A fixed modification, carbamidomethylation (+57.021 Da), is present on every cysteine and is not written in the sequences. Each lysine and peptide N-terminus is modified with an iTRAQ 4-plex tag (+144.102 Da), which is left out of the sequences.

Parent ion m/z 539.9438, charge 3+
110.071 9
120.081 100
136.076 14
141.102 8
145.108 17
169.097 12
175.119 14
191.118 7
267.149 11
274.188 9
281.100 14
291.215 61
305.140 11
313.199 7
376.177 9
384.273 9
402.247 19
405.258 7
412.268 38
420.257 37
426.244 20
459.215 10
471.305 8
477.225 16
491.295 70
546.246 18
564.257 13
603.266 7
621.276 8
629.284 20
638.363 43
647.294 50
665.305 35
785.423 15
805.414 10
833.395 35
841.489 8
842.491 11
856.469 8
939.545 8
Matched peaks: 291.215 = y1 +K | 420.257 = y2 +E | 491.295 = y3 +A | 638.363 = y4 +F | 856.469 = y6 +AF | 305.140 = b1 +C | 376.177 = b2 +A | 477.225 = b3 +T | 564.257 = b4 +S | 665.305 = b5 +T | 833.395 = b7 +PA | 274.188 = y1-NH3 | 402.247 = y2-H2O | 459.215 = b3-H2O | 546.246 = b4-H2O | 647.294 = b5-H2O | 141.102 = int PA-CO | 169.097 = int PA | 120.081 = Imm-F | 145.108 = intact tag
Proposed peptide: CATSTPAFFAEK
Reliability: firm, 99%
Mass error: -1.0 ppm
Explained intensity: 70%
Cleavages seen: 11 of 11
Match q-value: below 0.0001
Protein match: Annexin A1 (Anxa1, P10107)
Organism: Mus musculus
Neutral mass: 1616.810 Da
Order not shown by the fragments: none

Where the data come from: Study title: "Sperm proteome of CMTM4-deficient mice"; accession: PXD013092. The sample is from Mus musculus. Experimental condition: material: sperm; itraq mix: Cmtm4 knockout and wild type. Digest: trypsin. These spectra were measured on Q Exactive.